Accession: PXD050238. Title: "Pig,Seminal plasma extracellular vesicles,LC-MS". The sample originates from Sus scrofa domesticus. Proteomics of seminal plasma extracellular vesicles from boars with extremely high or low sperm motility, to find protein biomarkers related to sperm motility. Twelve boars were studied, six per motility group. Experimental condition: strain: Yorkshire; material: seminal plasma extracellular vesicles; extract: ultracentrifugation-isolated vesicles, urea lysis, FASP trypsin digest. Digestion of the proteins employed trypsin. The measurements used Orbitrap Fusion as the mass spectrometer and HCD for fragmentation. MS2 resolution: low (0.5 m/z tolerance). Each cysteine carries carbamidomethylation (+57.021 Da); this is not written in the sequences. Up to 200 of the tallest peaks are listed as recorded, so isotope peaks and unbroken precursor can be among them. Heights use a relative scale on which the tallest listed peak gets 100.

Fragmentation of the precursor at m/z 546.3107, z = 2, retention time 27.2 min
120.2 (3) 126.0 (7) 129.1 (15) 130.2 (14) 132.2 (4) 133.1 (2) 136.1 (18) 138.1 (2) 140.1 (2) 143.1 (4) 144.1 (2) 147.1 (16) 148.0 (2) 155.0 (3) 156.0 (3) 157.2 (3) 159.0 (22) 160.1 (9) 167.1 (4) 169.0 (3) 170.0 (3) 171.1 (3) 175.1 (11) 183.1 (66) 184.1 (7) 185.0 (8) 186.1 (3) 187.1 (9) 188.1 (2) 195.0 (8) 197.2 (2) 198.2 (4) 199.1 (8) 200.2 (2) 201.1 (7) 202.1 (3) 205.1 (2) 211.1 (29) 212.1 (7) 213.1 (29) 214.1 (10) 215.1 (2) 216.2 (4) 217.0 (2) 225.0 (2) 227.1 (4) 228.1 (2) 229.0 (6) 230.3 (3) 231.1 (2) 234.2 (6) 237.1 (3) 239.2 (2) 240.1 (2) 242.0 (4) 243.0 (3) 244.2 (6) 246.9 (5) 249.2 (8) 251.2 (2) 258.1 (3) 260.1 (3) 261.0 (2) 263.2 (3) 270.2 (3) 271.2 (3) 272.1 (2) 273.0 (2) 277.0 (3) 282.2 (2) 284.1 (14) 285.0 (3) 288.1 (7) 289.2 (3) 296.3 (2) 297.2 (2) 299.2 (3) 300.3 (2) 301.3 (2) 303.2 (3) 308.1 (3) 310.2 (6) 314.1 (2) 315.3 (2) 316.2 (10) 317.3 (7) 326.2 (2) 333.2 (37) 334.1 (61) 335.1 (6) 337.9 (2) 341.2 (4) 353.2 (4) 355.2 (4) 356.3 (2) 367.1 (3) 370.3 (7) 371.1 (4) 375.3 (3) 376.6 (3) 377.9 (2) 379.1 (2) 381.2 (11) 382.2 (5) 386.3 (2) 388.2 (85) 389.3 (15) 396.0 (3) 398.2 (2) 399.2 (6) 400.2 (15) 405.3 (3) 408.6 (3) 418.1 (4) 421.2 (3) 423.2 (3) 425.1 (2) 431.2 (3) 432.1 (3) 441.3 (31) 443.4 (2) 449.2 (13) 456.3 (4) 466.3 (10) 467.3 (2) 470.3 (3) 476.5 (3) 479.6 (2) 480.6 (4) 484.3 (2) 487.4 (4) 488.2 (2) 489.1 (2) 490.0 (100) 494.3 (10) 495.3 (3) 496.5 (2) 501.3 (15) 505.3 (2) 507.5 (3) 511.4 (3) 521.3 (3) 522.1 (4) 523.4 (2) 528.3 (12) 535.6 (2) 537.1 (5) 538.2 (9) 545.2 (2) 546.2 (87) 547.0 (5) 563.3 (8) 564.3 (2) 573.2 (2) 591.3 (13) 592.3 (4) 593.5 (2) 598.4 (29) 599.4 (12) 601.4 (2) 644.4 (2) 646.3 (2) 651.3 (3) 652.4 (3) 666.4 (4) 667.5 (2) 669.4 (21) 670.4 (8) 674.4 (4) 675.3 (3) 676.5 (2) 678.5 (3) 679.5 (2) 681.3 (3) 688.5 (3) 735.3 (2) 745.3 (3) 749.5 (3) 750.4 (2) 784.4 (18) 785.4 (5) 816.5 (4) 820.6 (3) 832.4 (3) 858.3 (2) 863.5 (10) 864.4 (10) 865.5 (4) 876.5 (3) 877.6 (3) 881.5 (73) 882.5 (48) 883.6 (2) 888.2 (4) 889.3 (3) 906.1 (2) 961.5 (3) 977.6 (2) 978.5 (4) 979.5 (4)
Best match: LPPDAPLPGSK (99%)
Mods: none | Molecular formula: C50H82N12O15 | Calculated mass: 1090.6023 Da | Explained intensity: 41% | Cleavages seen: 9 of 10 | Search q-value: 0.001 | Protein: TBC1 domain family member 10A (TBC1D10A, A0A8D1QZX2) | Observed mass: 1090.607 Da | Order not shown by the fragments: P8-G9
Ion assignments: 129.1: y1-H2O, 147.1: y1, 183.1: a2, 211.1: b2, 234.2: y2, 308.1: b3, 388.2: y4, 389.3: y4 iso1, 441.3: y9++, 490.0: y10++, 494.3: b5, 495.3: b5 iso1, 501.3: y5, 563.3: a6, 591.3: b6, 592.3: b6 iso1, 598.4: y6, 599.4: y6 iso1, 669.4: y7, 670.4: y7 iso1, 784.4: y8, 785.4: y8 iso1, 863.5: y9-H2O, 881.5: y9, 882.5: y9 iso1, 978.5: y10